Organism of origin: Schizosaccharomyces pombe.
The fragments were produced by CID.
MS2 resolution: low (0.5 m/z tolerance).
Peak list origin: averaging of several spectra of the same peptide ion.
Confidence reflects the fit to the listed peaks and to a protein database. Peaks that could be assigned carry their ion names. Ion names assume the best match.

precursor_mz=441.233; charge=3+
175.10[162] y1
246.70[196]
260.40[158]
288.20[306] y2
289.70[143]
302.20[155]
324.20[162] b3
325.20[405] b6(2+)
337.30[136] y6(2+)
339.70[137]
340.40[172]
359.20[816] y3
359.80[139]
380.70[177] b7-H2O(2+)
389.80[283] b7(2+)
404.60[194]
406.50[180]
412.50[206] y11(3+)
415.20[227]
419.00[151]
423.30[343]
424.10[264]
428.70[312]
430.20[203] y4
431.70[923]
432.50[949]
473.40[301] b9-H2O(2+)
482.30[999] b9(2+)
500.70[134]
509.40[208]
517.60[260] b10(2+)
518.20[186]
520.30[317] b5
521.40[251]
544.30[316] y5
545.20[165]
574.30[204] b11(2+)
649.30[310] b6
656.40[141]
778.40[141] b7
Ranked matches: {"SHVPVEENAAIR": 0.99}
Elemental formula: C56H92N18O19
Protein match: Vacuolar membrane protein pep3 (pep3, O74925)
Location: 619-630
Protein's organism: Schizosaccharomyces pombe